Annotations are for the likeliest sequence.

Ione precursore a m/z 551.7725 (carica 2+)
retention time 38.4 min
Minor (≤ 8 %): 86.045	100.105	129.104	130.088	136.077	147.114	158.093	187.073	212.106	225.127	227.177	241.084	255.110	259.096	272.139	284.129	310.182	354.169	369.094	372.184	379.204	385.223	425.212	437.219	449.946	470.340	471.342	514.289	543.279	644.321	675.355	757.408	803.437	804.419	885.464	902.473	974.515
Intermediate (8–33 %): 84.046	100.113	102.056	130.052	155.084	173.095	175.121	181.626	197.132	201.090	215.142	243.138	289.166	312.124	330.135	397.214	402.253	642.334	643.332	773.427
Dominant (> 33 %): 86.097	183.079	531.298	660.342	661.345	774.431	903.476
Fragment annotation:
  175.121 y1 +R
  289.166 y2 +N
  402.253 y3 +L
  531.298 y4 +E
  660.342 y5 +E
  773.427 y6 +I
  902.473 y7 +E
  201.090 b2 +EA
  330.135 b3 +E
  158.093 y1-NH3
  272.139 y2-NH3
  385.223 y3-NH3
  642.334 y5-H2O
  183.079 b2-H2O
  312.124 b3-H2O
  425.212 b4-H2O
  102.056 a1
  173.095 a2
  215.142 int. EI-CO
  225.127 int. EI-H2O
  241.084 int. EE-H2O
  243.138 int. EI
  259.096 int. EE
  354.169 int. EIE-H2O
  372.184 int. EIE
  84.046 immonium E-H2O
  86.097 immonium L/I
Top candidate: EAEIEELNR - 99%
Modified residues: none | Calculated mass: 1101.5302 Da | Share of listed intensity explained: 55% | Bond coverage: 7 of 8 | Neutral mass: 1101.530 Da | Residues whose order the peaks leave open: E1-A2

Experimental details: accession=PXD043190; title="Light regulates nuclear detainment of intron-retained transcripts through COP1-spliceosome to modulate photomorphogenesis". The sample derives from Arabidopsis thaliana. Experimental condition: genotype: DCS1 overexpression (YFP tag); treatment: immunoprecipitation bait DCS1 (YFP tag). Enzyme: trypsin. Instrument: Orbitrap Fusion, HCD.